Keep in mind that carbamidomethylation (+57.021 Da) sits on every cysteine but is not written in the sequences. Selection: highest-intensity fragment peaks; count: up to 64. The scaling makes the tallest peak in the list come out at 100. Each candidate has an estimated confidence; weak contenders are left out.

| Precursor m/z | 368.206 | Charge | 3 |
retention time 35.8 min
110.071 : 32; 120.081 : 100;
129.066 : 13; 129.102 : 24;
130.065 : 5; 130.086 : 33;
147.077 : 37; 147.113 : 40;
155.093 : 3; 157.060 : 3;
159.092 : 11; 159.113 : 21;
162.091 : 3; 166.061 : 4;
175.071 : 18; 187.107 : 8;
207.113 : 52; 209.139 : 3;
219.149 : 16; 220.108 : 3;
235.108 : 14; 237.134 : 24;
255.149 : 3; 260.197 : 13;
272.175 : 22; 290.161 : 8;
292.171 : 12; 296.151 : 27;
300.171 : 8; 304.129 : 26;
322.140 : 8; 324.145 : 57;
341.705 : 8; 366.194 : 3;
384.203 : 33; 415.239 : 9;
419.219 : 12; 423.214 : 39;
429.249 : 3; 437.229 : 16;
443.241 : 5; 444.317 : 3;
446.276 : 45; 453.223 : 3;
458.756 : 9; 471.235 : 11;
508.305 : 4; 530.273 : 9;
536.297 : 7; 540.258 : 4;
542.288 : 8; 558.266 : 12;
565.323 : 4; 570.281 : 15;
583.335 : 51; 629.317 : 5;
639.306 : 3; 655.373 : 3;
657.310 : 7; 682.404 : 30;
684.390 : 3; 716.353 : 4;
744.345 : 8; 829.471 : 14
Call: VSSFVHWIK
Match probability: 99%
Not ruled out: -
Elemental formula: C54H79N13O12
Calculated monoisotopic mass: 1101.5971 Da
Bonds covered: 7 of 8
Observed mass: 1101.596 Da
Assigned peaks:
110.071 : 32 (immonium H); 120.081 : 100 (immonium F);
129.066 : 13 (none); 129.102 : 24 (y(1)-H2O);
130.065 : 5 (none); 130.086 : 33 (y(1)-NH3);
147.077 : 37 (internal SS-CO); 147.113 : 40 (y(1));
155.093 : 3 (none); 157.060 : 3 (internal SS-H2O);
159.092 : 11 (immonium W); 159.113 : 21 (a(2));
162.091 : 3 (none); 166.061 : 4 (none);
175.071 : 18 (internal SS); 187.107 : 8 (b(2));
207.113 : 52 (internal SF-CO); 209.139 : 3 (internal VH-CO);
219.149 : 16 (none); 220.108 : 3 (none);
235.108 : 14 (internal SF); 237.134 : 24 (internal VH);
255.149 : 3 (none); 260.197 : 13 (y(2));
272.175 : 22 (internal WI-CO); 290.161 : 8 (none);
292.171 : 12 (y(4)++); 296.151 : 27 (internal HW-CO);
300.171 : 8 (internal WI); 304.129 : 26 (internal SSF-H2O);
322.140 : 8 (internal SSF); 324.145 : 57 (internal HW);
341.705 : 8 (y(5)++); 366.194 : 3 (none);
384.203 : 33 (internal FVH); 415.239 : 9 (y(6)++);
419.219 : 12 (none); 423.214 : 39 (internal VHW);
429.249 : 3 (y(3)-NH3); 437.229 : 16 (internal HWI);
443.241 : 5 (none); 444.317 : 3 (none);
446.276 : 45 (y(3)); 453.223 : 3 (none);
458.756 : 9 (y(7)++); 471.235 : 11 (internal SFVH);
508.305 : 4 (none); 530.273 : 9 (none);
536.297 : 7 (internal VHWI); 540.258 : 4 (none);
542.288 : 8 (none); 558.266 : 12 (none);
565.323 : 4 (y(4)-H2O); 570.281 : 15 (internal FVHW);
583.335 : 51 (y(4)); 629.317 : 5 (none);
639.306 : 3 (none); 655.373 : 3 (none);
657.310 : 7 (none); 682.404 : 30 (y(5));
684.390 : 3 (none); 716.353 : 4 (none);
744.345 : 8 (none); 829.471 : 14 (y(6))

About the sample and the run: Recorded for this sample: run type: standard. Frag. method: HCD. These are synthetic peptides, not a digest.